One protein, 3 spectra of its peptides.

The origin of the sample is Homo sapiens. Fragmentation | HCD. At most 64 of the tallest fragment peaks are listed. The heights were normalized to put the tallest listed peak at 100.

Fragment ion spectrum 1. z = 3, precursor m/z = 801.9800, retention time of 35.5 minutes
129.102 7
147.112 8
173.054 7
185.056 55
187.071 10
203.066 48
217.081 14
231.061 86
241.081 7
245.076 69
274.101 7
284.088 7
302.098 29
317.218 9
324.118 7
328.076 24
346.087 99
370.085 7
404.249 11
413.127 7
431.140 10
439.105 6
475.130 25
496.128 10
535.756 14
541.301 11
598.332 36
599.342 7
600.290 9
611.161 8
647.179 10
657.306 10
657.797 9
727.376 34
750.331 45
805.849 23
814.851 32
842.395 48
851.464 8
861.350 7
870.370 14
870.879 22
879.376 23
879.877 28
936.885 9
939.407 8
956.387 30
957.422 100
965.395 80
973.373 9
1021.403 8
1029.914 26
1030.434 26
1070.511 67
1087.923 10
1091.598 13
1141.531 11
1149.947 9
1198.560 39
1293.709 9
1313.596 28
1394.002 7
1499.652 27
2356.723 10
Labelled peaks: 147.112 -> y1 +K; 317.218 -> y3 +GI; 404.249 -> y4 +S; 541.301 -> y5 +H; 598.332 -> y6 +G; 727.376 -> y7 +E; 842.395 -> y8 +D; 957.422 -> y9 +D; 1070.511 -> y10 +L; 535.756 -> y10²⁺; 1141.531 -> y11 +A; 1198.560 -> y12 +G; 1313.596 -> y13 +D; 657.306 -> y13²⁺; 1499.652 -> y15 +GE; 750.331 -> y15²⁺; 814.851 -> y16²⁺ +E; 879.376 -> y17²⁺ +E; 936.885 -> y18²⁺ +D; 965.395 -> y19²⁺ +G; 1029.914 -> y20²⁺ +E; 231.061 -> b2 +DD; 346.087 -> b3 +D; 475.130 -> b4 +E; 647.179 -> b6 +GD; 129.102 -> y1-H2O; 939.407 -> y9-H2O; 805.849 -> y16-H2O²⁺; 870.370 -> y17-H2O²⁺; 956.387 -> y19-H2O²⁺; 1021.403 -> y20-NH3²⁺; 328.076 -> b3-H2O; 203.066 -> a2; 173.054 -> internal GD; 187.071 -> internal EG; 217.081 -> internal DE-CO; 245.076 -> internal DE; 284.088 -> internal DEG-H2O; 302.098 -> internal DEG; 431.140 -> internal EGDE; 870.879 -> y17-H2O²⁺ 13C; 879.877 -> y17²⁺ 13C
Matches:
1. DDDEGDEEGEDGALDDEGHSGIK 99%

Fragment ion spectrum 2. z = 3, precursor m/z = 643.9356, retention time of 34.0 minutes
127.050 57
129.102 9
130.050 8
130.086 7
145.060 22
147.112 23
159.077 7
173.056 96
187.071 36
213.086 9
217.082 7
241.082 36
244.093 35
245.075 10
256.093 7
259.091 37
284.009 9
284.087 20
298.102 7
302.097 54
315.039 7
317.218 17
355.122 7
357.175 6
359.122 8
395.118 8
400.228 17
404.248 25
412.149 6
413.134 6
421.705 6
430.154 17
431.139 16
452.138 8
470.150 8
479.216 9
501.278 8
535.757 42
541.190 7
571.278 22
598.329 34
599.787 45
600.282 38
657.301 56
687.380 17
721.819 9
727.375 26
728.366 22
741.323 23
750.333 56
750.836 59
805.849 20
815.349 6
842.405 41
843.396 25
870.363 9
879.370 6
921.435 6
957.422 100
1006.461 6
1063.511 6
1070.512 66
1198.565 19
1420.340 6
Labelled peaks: 147.112 -> y1 +K; 317.218 -> y3 +GI; 404.248 -> y4 +S; 598.329 -> y6 +GH; 727.375 -> y7 +E; 842.405 -> y8 +D; 421.705 -> y8²⁺; 957.422 -> y9 +D; 479.216 -> y9²⁺; 1070.512 -> y10 +L; 535.757 -> y10²⁺; 571.278 -> y11²⁺ +A; 1198.565 -> y12 +G; 599.787 -> y12²⁺; 657.301 -> y13²⁺ +D; 721.819 -> y14²⁺ +E; 750.333 -> y15²⁺ +G; 879.370 -> y17²⁺ +EE; 173.056 -> b2 +GD; 302.097 -> b3 +E; 431.139 -> b4 +E; 129.102 -> y1-H2O; 130.086 -> y1-NH3; 741.323 -> y15-H2O²⁺; 805.849 -> y16-H2O²⁺; 870.363 -> y17-H2O²⁺; 284.087 -> b3-H2O; 413.134 -> b4-H2O; 470.150 -> b5-H2O; 145.060 -> a2; 159.077 -> internal EG-CO; 187.071 -> internal EG; 217.082 -> internal DE-CO; 241.082 -> internal EE-H2O; 244.093 -> internal DGA; 245.075 -> internal DE; 259.091 -> internal EE; 357.175 -> internal DGAL; 359.122 -> internal GEDG; 750.836 -> y15²⁺ 13C
Matches:
1. GDEEGEDGALDDEGHSGIK 99%

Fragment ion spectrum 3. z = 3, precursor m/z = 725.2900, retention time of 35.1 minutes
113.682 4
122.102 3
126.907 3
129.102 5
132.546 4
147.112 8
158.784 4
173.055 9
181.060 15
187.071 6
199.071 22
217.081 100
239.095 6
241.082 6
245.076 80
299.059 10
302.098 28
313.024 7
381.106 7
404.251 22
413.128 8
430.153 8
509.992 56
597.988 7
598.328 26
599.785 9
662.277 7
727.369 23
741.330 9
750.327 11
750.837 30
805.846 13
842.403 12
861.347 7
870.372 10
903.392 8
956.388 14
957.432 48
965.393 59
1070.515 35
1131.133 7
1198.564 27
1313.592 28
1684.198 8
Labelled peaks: 147.112 -> y1 +K; 404.251 -> y4 +SGI; 598.328 -> y6 +GH; 727.369 -> y7 +E; 842.403 -> y8 +D; 957.432 -> y9 +D; 1070.515 -> y10 +L; 1198.564 -> y12 +GA; 599.785 -> y12²⁺; 1313.592 -> y13 +D; 750.327 -> y15²⁺ +GE; 965.393 -> y19²⁺; 245.076 -> b2 +DE; 302.098 -> b3 +G; 129.102 -> y1-H2O; 741.330 -> y15-H2O²⁺; 805.846 -> y16-H2O²⁺; 870.372 -> y17-H2O²⁺; 956.388 -> y19-H2O²⁺; 217.081 -> a2; 173.055 -> internal GD; 187.071 -> internal EG
Matches:
1. DEGDEEGEDGALDDEGHSGIK 99%

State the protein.
Ribosome biogenesis protein BOP1 (BOP1, Q14137).

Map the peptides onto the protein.
DDDEGDEEGEDGALDDEGHSGIK (73-95), DEGDEEGEDGALDDEGHSGIK (75-95), GDEEGEDGALDDEGHSGIK (77-95).

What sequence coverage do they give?
A total of 23 of 746 residues (3%).